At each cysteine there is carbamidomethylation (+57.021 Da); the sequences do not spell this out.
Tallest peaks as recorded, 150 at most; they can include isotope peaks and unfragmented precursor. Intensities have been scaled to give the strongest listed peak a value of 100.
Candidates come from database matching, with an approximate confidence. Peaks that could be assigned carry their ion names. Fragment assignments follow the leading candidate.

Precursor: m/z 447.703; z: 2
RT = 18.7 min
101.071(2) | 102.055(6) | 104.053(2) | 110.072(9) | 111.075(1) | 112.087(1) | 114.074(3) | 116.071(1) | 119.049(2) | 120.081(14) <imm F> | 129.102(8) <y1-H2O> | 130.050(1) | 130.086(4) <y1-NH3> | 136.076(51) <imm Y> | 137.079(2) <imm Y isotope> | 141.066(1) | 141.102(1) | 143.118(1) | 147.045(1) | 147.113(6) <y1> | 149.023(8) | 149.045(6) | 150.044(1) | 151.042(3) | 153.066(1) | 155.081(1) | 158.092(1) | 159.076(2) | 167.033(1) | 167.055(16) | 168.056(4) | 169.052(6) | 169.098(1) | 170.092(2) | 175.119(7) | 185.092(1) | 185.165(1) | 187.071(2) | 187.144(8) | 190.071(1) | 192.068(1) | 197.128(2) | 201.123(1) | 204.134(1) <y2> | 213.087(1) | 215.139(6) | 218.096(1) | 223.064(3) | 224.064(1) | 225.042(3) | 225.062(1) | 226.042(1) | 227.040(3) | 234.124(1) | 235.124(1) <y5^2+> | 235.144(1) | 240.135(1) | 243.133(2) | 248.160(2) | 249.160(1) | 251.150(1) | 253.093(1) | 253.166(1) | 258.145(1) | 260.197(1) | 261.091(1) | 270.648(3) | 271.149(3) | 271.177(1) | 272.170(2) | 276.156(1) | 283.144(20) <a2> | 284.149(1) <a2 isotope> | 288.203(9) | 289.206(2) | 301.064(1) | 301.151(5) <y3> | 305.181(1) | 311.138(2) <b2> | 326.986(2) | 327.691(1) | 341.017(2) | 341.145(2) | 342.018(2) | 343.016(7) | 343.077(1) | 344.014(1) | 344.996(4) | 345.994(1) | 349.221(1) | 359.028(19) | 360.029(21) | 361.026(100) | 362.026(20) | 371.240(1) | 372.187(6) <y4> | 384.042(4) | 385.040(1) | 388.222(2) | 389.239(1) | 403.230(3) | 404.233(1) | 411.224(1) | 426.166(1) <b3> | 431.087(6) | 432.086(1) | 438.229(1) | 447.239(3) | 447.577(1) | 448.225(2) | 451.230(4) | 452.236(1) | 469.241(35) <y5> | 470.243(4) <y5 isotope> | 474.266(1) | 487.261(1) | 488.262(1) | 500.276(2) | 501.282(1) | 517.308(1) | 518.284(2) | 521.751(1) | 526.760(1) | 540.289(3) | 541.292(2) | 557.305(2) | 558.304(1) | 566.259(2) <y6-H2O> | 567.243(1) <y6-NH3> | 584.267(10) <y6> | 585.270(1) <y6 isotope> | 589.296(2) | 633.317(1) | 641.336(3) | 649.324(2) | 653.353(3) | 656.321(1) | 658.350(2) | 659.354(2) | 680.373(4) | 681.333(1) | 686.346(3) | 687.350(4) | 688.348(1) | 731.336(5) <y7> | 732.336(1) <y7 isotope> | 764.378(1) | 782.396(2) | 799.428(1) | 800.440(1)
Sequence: YFDPAN[Ammonia-loss]GK (confidence 70%); or other (confidence 30%)
Observed mass: 893.391 Da

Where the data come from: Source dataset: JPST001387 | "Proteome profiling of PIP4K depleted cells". The sample comes from Homo sapiens. The sample: strain: U2OS; material: cells. The proteins underwent trypsin digestion. Acquired on Q Exactive.